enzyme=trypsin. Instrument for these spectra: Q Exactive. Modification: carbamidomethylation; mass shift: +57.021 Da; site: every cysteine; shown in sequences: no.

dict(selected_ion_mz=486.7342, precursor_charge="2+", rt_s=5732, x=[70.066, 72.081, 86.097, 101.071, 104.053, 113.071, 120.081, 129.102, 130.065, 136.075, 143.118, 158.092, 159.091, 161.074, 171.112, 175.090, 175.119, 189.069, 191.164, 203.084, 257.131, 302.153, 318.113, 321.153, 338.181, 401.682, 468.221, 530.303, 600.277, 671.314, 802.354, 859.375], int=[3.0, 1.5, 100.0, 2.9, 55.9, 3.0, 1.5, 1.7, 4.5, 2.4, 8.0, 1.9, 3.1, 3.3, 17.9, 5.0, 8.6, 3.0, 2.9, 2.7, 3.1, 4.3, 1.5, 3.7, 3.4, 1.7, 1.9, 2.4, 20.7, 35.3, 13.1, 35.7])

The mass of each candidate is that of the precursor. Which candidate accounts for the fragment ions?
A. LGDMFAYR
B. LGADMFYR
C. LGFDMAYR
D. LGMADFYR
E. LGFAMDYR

D fits best. The b and y ion matches total 6 for A, 6 for B, 6 for C, 9 for D and 6 for E.

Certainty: 99%
Identified fragments: 175.119 (y(1)), 338.181 (y(2)), 600.277 (y(4)), 671.314 (y(5)), 802.354 (y(6)), 401.682 (y(6)++), 859.375 (y(7)), 171.112 (b(2)), 302.153 (b(3)), 158.092 (y(1)-NH3), 321.153 (y(2)-NH3), 468.221 (y(3)-NH3), 143.118 (a(2)), 161.074 (internal-GM-CO), 175.090 (internal-MA-CO), 189.069 (internal-GM), 203.084 (internal-MA), 318.113 (internal-MAD), 86.097 (L/I immonium), 104.053 (M immonium), 120.081 (F immonium), 136.075 (Y immonium)